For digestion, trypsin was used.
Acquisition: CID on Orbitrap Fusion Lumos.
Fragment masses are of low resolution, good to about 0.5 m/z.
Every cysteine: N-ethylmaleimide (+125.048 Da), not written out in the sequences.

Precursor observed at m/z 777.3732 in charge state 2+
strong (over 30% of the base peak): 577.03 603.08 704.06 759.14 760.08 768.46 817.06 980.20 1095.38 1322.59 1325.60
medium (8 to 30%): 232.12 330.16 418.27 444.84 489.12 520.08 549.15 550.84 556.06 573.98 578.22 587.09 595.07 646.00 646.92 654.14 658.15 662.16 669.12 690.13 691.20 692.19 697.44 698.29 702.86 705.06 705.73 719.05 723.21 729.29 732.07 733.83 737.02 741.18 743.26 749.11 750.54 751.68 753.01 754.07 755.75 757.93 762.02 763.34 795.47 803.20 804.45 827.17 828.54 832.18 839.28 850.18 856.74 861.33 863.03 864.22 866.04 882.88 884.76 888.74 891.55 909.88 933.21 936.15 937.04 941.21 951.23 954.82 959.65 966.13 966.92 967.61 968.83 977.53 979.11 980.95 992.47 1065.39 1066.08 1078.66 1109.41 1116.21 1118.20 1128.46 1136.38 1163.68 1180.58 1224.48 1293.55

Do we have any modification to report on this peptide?
No, nothing to report.

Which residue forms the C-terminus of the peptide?
Arginine (R).

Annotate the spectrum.
* 232.12 = y2
* 418.27 = y3
* 489.12 = y4
* 556.06 = b5-H2O
* 573.98 = b5
* 603.08 = y5
* 704.06 = y6
* 705.06 = y6 isotope
* 768.46 = parent-H2O++
* 817.06 = y7
* 832.18 = b7-H2O
* 850.18 = b7
* 933.21 = b8-H2O
* 951.23 = b8
* 980.20 = y8
* 1065.39 = b9
* 1109.41 = y9
* 1136.38 = b10
* 1180.58 = y10
* 1293.55 = y11
* 1322.59 = b11

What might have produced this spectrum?
EMLAEYITNAWGR
Estimated probability: 0.99

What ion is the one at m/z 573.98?
Assignment for m/z 573.98: b5, i.e. the first 5 residues (EMLAE), charge 1+.